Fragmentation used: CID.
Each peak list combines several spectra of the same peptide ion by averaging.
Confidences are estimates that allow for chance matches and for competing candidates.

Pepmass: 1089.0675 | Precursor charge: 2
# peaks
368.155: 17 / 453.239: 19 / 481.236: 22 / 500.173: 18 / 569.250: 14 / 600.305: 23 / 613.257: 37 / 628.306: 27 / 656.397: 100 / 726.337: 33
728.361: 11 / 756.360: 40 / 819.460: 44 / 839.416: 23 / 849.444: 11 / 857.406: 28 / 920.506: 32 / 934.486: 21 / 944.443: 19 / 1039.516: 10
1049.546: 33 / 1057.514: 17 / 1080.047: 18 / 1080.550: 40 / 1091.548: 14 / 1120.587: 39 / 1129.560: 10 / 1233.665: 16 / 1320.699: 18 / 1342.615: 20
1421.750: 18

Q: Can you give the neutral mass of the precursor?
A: From (m/z − 1.00728) × 2 we get 2176.120 Da.

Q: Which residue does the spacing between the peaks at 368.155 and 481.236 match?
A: The gap comes to 113.081. The residue that fits is leucine or isoleucine (L/I), residue mass 113.084.

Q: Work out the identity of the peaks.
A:
y6	656.397
y7 +Y	819.460
y8 +T	920.506
y9 +E	1049.546
y10 +A	1120.587
y11 +L	1233.665
y12 +S	1320.699
y13 +T	1421.750
b3 +YFG	368.155
b4 +L	481.236
b5 +F	628.306
b6 +Q	756.360
b7 +T	857.406
b8 +S	944.443
b9 +L	1057.514
b9-H2O	1039.516
a4	453.239
a5	600.305
a6	728.361
precursor-H2O++	1080.047
precursor-NH3++	1080.550

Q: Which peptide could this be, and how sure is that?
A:
* YFGLFQTSLAETYPTGLLR	99%

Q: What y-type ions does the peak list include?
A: y6, y7, y8, y9, y10, y11, y12 and y13.

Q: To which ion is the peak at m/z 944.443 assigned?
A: Ion: b8. m/z: 944.443. Corresponds to the first 8 residues (YFGLFQTS), charge 1+.

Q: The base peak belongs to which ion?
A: The peak at m/z 656.397 is the ion y6, which here means the last 6 residues (PTGLLR), charge 1+.